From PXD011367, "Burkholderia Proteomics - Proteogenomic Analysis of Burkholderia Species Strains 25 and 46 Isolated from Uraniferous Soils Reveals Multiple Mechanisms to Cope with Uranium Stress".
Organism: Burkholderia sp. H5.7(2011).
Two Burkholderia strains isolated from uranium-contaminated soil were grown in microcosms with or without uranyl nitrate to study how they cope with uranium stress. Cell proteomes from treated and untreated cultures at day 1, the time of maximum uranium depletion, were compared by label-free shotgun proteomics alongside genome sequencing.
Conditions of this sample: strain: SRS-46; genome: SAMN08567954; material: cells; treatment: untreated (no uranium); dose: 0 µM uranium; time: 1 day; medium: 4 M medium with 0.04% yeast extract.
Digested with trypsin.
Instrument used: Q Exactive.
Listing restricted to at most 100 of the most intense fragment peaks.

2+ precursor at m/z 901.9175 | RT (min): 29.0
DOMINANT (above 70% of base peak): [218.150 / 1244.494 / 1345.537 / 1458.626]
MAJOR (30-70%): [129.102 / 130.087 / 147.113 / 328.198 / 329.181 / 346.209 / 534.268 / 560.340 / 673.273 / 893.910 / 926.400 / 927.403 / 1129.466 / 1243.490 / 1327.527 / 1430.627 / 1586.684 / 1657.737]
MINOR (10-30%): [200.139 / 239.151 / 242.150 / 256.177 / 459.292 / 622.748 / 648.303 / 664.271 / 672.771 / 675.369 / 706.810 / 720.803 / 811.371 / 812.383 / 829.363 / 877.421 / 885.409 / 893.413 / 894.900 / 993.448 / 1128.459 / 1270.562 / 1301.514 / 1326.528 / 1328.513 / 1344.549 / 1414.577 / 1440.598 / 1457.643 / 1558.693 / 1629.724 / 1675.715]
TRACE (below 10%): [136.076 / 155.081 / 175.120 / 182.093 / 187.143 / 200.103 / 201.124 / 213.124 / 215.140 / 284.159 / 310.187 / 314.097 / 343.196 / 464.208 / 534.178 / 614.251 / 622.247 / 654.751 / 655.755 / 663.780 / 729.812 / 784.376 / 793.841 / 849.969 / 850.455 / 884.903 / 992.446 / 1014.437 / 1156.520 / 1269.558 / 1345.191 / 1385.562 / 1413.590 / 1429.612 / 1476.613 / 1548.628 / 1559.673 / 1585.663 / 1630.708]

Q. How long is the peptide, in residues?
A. It has 15 residues.

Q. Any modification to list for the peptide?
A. Nope.

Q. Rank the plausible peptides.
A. VRYDNYDSDDTLQAK (near certain)

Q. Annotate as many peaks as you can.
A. {"129.10": "y_1-H2O", "130.09": "y_1-NH3", "136.08": "Y immonium", "147.11": "y_1", "187.14": "int(TL-CO)", "200.10": "int(QA)", "200.14": "y_2-H2O", "201.12": "y_2-NH3", "215.14": "int(TL)", "218.15": "y_2", "239.15": "b_2-NH3", "242.15": "int(LQ)", "256.18": "b_2", "328.20": "y_3-H2O", "329.18": "y_3-NH3", "343.20": "int(TLQ)", "346.21": "y_3", "459.29": "y_4", "534.27": "b_4", "560.34": "y_5", "622.25": "b_10^2", "622.75": "b_10^2+i", "648.30": "b_5", "672.77": "b_11^2", "675.37": "y_6", "720.80": "b_12-NH3^2", "811.37": "b_6", "877.42": "y_8", "893.41": "p-NH3^2", "893.91": "p-NH3^2+i", "926.40": "b_7", "992.45": "y_9", "1128.46": "b_9", "1243.49": "b_10", "1269.56": "y_11", "1326.53": "b_11-H2O", "1344.55": "b_11", "1440.60": "b_12-NH3", "1585.66": "b_13"}

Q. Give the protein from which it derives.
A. Putrescine-binding periplasmic protein (CO711_20970, A0ABM6P150, Burkholderia cepacia), residues 57 to 71; number of other genes with the same peptide: 20.

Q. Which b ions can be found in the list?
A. b2, b4, b5, b6, b7, b9, b10, b11 and b13.